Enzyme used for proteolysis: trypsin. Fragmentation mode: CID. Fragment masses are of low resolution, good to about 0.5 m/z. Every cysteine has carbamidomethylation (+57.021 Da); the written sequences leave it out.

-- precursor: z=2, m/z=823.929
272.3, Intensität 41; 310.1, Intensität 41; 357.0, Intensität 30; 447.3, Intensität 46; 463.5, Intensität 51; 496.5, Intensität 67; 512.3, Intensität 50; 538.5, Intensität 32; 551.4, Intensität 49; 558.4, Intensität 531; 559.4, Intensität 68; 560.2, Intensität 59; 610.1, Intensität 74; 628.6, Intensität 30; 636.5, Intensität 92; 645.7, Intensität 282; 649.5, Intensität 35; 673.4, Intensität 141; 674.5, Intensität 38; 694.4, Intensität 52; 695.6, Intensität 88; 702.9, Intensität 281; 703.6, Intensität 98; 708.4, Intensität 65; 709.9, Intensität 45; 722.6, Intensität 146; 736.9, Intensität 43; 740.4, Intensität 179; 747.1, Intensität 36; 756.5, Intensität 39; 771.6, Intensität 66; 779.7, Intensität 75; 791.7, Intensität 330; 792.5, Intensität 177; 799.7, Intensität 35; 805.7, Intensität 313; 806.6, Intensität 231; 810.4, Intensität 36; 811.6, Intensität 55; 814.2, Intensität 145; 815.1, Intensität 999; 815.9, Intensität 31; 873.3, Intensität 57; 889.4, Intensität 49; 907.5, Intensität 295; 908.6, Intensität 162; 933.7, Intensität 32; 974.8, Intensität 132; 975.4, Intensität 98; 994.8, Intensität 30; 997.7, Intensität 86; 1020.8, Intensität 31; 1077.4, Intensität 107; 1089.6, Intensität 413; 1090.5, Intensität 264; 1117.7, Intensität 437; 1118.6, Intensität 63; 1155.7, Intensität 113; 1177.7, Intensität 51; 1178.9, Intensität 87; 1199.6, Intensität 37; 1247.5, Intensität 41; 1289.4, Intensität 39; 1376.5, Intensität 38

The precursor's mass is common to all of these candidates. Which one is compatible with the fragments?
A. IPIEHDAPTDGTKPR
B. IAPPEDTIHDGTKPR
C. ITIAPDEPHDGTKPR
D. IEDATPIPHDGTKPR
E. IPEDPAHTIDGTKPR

Best fit: D

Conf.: confident
Marked peaks:
272.3	y2+
512.3	b5-H2O+
558.4	y5+
610.1	y11++
636.5	y12-H2O++
645.7	y12++
673.4	y6+
674.5	y6+ isotope
702.9	y13++
740.4	b7+
815.1	prec-H2O++
907.5	y8+
908.6	y8+ isotope
974.8	b9+
1089.6	b10+
1090.5	b10+ isotope
1117.7	y10+